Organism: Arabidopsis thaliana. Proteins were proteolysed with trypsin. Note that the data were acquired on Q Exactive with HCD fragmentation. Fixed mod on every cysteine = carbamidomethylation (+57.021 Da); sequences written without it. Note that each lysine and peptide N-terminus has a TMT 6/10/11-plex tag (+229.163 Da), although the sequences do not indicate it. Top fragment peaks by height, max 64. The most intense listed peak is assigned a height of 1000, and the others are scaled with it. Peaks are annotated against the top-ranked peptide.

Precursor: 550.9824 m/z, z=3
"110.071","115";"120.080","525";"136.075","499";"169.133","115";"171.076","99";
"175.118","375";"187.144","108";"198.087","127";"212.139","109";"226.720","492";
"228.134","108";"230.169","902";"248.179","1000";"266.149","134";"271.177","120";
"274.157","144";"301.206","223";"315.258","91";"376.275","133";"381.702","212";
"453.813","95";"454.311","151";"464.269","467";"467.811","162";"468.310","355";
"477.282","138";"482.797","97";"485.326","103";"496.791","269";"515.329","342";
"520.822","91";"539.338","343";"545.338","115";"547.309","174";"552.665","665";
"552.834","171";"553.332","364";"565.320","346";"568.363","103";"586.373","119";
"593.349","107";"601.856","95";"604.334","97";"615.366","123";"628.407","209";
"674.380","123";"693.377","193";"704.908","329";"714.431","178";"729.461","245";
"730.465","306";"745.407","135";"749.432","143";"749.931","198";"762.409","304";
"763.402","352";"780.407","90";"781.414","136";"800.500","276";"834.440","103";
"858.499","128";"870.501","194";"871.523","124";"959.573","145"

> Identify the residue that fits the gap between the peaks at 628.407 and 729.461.
The gap amounts to 101.054; the matching residue is threonine (T) at residue mass 101.048.

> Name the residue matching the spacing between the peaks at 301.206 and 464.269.
Peak-to-peak difference 163.063; matches tyrosine (Y), residue mass 163.063.

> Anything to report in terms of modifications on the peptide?
No modification to report.

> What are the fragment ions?
175.12 y1; 515.33 y4; 628.41 y5; 729.46 y6; 800.50 y7; 871.52 y8; 301.21 b1; 464.27 b2; 565.32 b3; 693.38 b4; 780.41 b5; 271.18 y2-NH3; 547.31 b3-H2O; 136.08 immonium Y; 230.17 intact tag

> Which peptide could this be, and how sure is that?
{"AYTQSAATLNLLR": "99%"}

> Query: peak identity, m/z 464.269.
Ion: b2. m/z: 464.269. Corresponds to the first 2 residues (AY), charge 1+.